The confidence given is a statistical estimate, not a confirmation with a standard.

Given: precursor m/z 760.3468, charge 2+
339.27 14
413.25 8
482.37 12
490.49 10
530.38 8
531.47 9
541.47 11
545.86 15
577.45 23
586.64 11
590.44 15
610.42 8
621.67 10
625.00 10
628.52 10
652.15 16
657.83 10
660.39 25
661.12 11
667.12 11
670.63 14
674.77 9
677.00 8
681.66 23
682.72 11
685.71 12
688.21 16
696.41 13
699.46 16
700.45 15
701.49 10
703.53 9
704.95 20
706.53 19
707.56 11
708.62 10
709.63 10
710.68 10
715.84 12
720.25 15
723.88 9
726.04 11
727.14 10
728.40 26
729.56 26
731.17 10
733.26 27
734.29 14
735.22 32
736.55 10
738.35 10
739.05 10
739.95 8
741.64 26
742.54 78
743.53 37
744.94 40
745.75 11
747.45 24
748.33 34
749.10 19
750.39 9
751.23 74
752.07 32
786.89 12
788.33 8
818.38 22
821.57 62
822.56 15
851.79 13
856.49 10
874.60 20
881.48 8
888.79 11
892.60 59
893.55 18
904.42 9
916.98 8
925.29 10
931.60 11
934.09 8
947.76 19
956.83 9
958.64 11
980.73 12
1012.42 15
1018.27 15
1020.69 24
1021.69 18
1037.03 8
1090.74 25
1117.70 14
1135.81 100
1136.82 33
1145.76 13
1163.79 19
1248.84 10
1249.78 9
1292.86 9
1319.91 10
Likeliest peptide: EAAIDQADESDLSR
Match probability: 0.99
Calculated mass: 1518.6798 Da
Mass error: -0.5 ppm
Share of listed intensity explained: 32%
Residues whose order the peaks leave open: E1-A2, D11-R14
Identified fragments: y(4)+ = 490.49, y(5)+ +S = 577.45, y(6)+ +E = 706.53, y(7)+ +D = 821.57, y(8)+ +A = 892.60, y(9)+ +Q = 1020.69, y(10)+ +D = 1135.81, y(11)+ +I = 1248.84, y(11)++ = 625.00, y(12)+ +A = 1319.91, b(6)+ = 628.52, b(7)+ +A = 699.46, y(8)-H2O+ = 874.60, b(5)-H2O+ = 482.37, b(6)-H2O+ = 610.42, precursor-H2O++ = 751.23, y(6)+ isotope = 707.56, y(7)+ isotope = 822.56, y(8)+ isotope = 893.55, y(9)+ isotope = 1021.69, y(10)+ isotope = 1136.82, y(11)+ isotope = 1249.78

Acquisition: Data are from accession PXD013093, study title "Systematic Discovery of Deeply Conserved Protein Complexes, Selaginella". Biological source: Selaginella moellendorffii. The sample: run type: fraction series; material: green tissue; extract: native protein extract, size exclusion chromatography; fraction: SEC fraction 26. Protease used: trypsin. Acquisition was done on Orbitrap Fusion Lumos. Fragments were measured at unit resolution, so match them within 0.5 m/z.